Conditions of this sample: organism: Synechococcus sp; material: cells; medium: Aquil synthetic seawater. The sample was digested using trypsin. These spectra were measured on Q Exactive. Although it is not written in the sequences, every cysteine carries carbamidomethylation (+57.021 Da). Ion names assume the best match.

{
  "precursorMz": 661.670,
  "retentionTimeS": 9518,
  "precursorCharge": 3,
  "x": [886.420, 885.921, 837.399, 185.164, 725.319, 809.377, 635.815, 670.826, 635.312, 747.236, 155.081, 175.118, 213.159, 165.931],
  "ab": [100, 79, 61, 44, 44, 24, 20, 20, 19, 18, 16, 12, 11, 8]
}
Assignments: 155.081 int(PG), 175.118 y1, 185.164 a2, 213.159 b2, 635.312 y11²⁺, 635.815 y11²⁺ M+1, 670.826 y12²⁺, 837.399 y15²⁺, 885.921 y16²⁺, 886.420 y16²⁺ M+1
Peptide matches: {"LVPGFEAPVNLVYSEGNR with a sodium ion in place of a proton (+21.982 Da); the site is not settled": 0.40, "other": 0.60}